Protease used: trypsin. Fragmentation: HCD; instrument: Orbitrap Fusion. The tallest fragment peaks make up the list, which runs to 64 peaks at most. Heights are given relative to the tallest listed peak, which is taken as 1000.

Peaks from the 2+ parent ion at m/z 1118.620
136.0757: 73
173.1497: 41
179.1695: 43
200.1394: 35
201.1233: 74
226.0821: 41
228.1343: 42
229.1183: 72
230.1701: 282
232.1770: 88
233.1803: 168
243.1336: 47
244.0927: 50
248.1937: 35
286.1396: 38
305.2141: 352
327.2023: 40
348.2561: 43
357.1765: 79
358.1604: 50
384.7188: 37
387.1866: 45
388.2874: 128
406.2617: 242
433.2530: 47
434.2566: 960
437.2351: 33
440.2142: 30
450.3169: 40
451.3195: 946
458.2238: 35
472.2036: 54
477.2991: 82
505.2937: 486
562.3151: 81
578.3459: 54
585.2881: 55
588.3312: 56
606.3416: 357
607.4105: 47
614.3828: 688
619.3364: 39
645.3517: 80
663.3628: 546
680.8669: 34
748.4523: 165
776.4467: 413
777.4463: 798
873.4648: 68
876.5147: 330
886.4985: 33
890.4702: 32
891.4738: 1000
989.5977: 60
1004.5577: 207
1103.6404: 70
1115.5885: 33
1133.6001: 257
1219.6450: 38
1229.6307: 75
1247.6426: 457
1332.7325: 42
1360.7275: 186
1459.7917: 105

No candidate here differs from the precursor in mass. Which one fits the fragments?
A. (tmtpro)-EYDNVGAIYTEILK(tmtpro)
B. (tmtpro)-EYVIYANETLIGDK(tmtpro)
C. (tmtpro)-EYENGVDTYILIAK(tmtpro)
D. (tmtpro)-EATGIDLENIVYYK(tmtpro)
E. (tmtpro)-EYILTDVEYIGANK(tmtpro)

D. Matches (b and y ions) = 2 for A, 2 for B, 2 for C, 17 for D and 2 for E.

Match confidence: 99%
Peak annotations: 136.0757 -> imm(Y); 200.1394 -> int NI-CO; 201.1233 -> int ID-CO; 226.0821 -> int EN-H2O; 228.1343 -> int NI; 229.1183 -> int ID; 243.1336 -> int LE; 244.0927 -> int EN; 286.1396 -> int GID; 305.2141 -> cleaved tag; 327.2023 -> int NIV; 357.1765 -> int LEN; 358.1604 -> int DLE; 387.1866 -> int TGID; 406.2617 -> a1; 434.2566 -> b1; 451.3195 -> y1; 472.2036 -> int DLEN; 477.2991 -> a2; 505.2937 -> b2; 578.3459 -> a3; 588.3312 -> b3-H2O; 606.3416 -> b3; 614.3828 -> y2; 645.3517 -> b4-H2O; 663.3628 -> b4; 748.4523 -> a5; 776.4467 -> b5; 777.4463 -> y3; 873.4648 -> b6-H2O; 876.5147 -> y4; 891.4738 -> b6; 989.5977 -> y5; 1004.5577 -> b7; 1103.6404 -> y6; 1115.5885 -> b8-H2O; 1133.6001 -> b8; 1219.6450 -> a9; 1229.6307 -> b9-H2O; 1247.6426 -> b9; 1332.7325 -> a10; 1360.7275 -> b10; 1459.7917 -> b11